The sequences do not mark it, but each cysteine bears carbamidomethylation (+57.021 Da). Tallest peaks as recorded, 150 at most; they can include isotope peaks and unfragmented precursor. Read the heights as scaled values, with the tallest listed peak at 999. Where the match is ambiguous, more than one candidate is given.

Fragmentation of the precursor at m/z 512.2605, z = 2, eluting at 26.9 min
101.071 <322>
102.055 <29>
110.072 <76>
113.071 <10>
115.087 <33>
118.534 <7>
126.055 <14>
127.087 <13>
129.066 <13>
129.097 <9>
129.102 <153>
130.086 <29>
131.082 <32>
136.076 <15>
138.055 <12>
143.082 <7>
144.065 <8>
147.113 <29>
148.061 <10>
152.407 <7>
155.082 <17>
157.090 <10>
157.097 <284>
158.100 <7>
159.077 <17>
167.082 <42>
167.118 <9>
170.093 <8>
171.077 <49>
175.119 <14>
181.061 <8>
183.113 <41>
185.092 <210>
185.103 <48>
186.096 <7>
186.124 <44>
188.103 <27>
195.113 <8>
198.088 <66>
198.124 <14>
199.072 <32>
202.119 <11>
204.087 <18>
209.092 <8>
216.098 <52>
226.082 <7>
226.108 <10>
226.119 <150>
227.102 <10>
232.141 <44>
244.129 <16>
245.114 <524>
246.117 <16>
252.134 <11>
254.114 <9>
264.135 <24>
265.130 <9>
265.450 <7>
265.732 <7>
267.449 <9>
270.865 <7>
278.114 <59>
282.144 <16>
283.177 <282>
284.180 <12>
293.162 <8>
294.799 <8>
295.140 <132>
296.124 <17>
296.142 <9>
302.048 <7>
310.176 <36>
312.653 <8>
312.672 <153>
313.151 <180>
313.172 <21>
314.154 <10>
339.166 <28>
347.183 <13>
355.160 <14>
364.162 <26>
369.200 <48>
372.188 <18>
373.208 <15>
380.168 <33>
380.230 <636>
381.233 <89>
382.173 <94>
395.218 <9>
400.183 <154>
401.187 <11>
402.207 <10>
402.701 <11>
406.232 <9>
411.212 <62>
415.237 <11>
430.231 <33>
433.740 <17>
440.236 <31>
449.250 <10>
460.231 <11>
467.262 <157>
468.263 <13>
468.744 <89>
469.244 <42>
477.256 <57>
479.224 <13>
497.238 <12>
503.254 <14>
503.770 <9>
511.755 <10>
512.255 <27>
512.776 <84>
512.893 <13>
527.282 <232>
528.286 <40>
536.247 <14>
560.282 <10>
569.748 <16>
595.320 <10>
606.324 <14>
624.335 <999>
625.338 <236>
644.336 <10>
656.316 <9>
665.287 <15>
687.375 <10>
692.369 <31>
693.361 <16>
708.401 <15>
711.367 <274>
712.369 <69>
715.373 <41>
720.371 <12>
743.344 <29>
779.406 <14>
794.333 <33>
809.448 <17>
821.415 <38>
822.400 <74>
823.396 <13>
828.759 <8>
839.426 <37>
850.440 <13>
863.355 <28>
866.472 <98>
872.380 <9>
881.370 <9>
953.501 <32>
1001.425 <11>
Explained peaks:
mz,ion
148.06,y1 +Q(deam)
245.11,y2 +P
373.21,y3 +K
430.23,y4 +G
527.28,y5 +P
624.34,y6 +P
312.67,y6 2+
711.37,y7 +S
839.43,y8 +Q
468.74,y9 2+ +P
185.09,b2 +SP
313.15,b3 +Q
400.18,b4 +S
497.24,b5 +P
779.41,b8 +PGK
227.10,y2-H2O
693.36,y7-H2O
347.18,y7-H2O 2+
821.42,y8-H2O
822.40,y8-NH3
411.21,y8-H2O 2+
460.23,y9-NH3 2+
167.08,b2-H2O
295.14,b3-H2O
296.12,b3-NH3
382.17,b4-H2O
479.22,b5-H2O
157.10,a2
372.19,a4
469.24,a5
503.25,precursor-H2O 2+
127.09,internal PG-CO
155.08,internal PG
167.12,internal PP-CO
186.12,internal GK
195.11,internal PP
198.12,internal PQ-CO
226.12,internal PQ
252.13,internal PPG
264.14,internal SPP-H2O
282.14,internal SPP
283.18,internal PGK
339.17,internal SPPG
380.23,internal PPGK
101.07,Imm-Q
158.10,a2 13C
186.10,b2 13C
246.12,y2 13C
284.18,internal PGK 13C
296.14,b3-H2O 13C
313.17,y6 2+ 13C
314.15,b3 13C
381.23,internal PPGK 13C
401.19,b4 13C
528.29,y5 13C
625.34,y6 13C
712.37,y7 13C
823.40,y8-NH3 13C
Call: SPQSPPGKPQ(deam) 0.99
Modified residues: deamidation on Q10 | Chemical formula: C44H70N12O16 | Precursor mass error: +3.1 ppm | Explained intensity: 73% | Protein: Basic salivary proline-rich protein 1 (PRB1, P04280) | Location: 272-281 | Precursor neutral mass: 1022.506 Da | Residues the ladder does not order: none
Further peaks fit a co-eluting peptide: ASGTLREYK [z=2] - y1 147.11, b2 159.08, b3 216.10, y2 310.18, y4 595.32, y5 708.40, b7 715.37, y6 809.45, y7 866.47, y8 953.50

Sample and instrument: The biological material was derived from Homo sapiens. Sample conditions: material: stimulated saliva; extract: LysC and trypsin digest; method: nano-LC C18 reversed phase, Q Exactive HF, top12 DDA HCD. How were the ions fragmented? By HCD.